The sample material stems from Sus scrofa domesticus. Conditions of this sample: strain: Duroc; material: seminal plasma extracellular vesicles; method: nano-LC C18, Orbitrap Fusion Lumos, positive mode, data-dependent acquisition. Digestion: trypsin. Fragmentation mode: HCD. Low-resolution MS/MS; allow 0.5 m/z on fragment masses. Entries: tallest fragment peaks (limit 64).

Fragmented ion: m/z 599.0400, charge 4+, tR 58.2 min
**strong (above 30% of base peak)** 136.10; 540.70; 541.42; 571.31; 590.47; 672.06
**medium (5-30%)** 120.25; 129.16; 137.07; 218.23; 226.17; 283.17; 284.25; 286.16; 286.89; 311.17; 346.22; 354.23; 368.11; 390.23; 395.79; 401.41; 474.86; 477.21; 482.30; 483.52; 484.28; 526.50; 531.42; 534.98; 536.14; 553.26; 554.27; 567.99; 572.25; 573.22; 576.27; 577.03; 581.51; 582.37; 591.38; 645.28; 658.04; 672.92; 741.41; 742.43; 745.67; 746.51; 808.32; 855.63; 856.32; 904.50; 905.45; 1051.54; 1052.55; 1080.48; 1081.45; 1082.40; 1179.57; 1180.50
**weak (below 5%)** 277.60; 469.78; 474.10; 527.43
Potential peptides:
- DSHHPASSFNVYFYGIPQGAKA - confident
Modified residues: none
Monoisotopic mass: 2392.1236 Da
Explained intensity: 64%
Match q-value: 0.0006
Observed mass: 2392.131 Da
Stretches of unproven order: D1-H4, P5-A6, S7-N10, P17-Q18, G19-A20, K21-A22
Interpreted peaks:
| m/z | ion |
|---|---|
| 136.10 | imm Y |
| 590.47 | b11^2 |
| 571.31 | y6 |
| 540.70 | b10^2 |
| 672.06 | b12^2 |
| 741.41 | y8 |
| 572.25 | y6+i |
| 904.50 | y9 |
| 286.16 | y6^2 |
| 1080.48 | b10 |
| 120.25 | imm F |
| 745.67 | b13^2 |
| 1051.54 | y10 |
| 905.45 | y9+i |
| 477.21 | b4 |
| 581.51 | b11-H2O^2 |
| 1052.55 | y10+i |
| 1179.57 | b11 |
| 742.43 | y8+i |
| 346.22 | y4 |
| 1081.45 | b10+i |
| 553.26 | y6-H2O |
| 855.63 | b15^2 |
| 1180.50 | b11+i |
| 645.28 | b6 |
| 218.23 | y2 |
| 526.50 | y10^2 |